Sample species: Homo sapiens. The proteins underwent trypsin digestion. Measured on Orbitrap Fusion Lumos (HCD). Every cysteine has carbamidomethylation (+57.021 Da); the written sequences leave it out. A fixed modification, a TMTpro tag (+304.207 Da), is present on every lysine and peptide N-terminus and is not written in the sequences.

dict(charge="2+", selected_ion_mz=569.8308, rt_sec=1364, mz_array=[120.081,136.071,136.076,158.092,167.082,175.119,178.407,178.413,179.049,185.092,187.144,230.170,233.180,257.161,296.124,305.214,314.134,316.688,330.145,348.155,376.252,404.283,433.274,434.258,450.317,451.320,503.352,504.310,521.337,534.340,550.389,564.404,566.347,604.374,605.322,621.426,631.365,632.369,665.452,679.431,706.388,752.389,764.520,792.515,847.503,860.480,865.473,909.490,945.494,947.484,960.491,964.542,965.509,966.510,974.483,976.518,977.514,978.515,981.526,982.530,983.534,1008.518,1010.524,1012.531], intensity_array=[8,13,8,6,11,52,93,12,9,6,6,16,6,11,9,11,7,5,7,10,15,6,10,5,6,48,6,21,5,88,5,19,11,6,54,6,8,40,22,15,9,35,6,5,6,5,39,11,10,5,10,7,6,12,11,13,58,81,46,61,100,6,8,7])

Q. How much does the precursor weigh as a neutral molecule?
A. Mass (neutral) 1137.647 Da, computed as (m/z − 1.00728) × 2.

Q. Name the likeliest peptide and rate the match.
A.
  QGDFLVR: 90%

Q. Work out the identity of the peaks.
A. {"120.081": "imm F", "158.092": "y1-NH3", "175.119": "y1", "257.161": "y2-NH3", "305.214": "tag ion", "433.274": "b1", "534.340": "y4", "605.322": "b3", "706.388": "y6", "752.389": "b4", "865.473": "b5", "964.542": "b6"}
Likely interfering peptide: AQQPSEVTLK/3 at m/z 570.34, with y1 451.320, b2 504.310, y2 564.404, b3 632.369, y3 665.452, y4 764.520, b6 945.494